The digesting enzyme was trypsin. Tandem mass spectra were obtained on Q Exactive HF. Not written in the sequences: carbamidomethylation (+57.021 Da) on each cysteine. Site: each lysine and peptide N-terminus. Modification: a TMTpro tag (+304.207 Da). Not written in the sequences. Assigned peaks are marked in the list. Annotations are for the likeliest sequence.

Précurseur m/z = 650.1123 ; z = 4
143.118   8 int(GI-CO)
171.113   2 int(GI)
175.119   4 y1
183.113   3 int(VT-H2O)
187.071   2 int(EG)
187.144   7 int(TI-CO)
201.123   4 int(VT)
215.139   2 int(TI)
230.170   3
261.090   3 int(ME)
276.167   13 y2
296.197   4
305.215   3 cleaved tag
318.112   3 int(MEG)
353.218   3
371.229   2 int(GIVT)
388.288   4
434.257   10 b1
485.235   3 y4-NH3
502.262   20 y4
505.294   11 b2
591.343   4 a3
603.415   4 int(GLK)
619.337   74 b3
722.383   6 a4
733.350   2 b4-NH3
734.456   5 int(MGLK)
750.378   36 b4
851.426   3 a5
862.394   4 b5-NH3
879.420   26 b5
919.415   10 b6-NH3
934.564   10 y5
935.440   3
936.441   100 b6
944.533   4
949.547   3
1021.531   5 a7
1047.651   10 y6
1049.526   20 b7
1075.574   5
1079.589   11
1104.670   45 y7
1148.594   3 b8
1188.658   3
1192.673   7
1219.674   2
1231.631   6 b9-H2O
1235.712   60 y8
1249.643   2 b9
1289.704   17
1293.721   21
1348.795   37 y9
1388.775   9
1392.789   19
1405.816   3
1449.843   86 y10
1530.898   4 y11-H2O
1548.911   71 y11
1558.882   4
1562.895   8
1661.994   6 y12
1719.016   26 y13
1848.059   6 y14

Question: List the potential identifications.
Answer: EANMEGIVTIMGLKPETR
Reliability: 99%
Runners-up: n/a

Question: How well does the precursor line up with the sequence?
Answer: The calculated m/z equals 650.1126; accordingly, the error equals -0.5 ppm.